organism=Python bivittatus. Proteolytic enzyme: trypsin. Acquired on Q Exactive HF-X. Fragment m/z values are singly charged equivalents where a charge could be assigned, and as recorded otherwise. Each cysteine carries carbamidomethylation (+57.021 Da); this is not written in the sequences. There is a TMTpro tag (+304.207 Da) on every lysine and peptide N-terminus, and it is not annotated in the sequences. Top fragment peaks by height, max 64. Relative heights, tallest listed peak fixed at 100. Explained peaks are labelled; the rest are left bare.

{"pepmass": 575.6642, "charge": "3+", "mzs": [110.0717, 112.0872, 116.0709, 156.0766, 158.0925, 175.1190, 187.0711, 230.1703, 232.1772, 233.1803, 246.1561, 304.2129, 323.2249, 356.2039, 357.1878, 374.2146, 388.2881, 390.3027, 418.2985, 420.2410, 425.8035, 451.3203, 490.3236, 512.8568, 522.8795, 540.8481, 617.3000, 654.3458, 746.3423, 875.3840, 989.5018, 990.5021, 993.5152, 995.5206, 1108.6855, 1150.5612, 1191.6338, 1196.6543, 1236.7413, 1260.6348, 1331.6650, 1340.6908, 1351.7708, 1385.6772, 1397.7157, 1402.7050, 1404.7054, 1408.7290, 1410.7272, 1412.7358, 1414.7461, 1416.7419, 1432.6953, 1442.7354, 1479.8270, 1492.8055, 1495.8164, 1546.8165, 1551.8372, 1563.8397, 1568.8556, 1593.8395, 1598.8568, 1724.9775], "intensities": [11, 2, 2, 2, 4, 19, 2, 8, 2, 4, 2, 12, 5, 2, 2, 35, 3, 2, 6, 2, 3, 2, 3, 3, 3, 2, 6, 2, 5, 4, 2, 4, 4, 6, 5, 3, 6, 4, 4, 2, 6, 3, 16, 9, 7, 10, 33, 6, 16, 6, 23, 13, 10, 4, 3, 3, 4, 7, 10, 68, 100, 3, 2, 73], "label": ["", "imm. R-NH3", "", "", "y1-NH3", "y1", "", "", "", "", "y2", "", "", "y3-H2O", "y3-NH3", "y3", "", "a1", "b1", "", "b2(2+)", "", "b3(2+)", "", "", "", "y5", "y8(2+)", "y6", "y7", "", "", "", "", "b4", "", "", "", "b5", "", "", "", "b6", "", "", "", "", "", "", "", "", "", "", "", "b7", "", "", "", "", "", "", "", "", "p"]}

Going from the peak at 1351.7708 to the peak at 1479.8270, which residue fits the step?
The gap amounts to 128.0562; the matching residue is glutamine (Q) at residue mass 128.0586.

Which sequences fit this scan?
LKEEQDQAR, probability 0.99

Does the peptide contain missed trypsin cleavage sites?
The peptide has 1, after K2.

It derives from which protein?
GRIP and coiled-coil domain-containing protein 2 isoform X1 (GCC2, A0A9F2Q4A0), residues 701 to 709.

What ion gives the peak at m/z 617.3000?
Assignment for m/z 617.3000: y5, i.e. the last 5 residues (QDQAR), charge 1+.

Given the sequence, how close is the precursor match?
-0.4 ppm, based on a calculated m/z of 575.6644.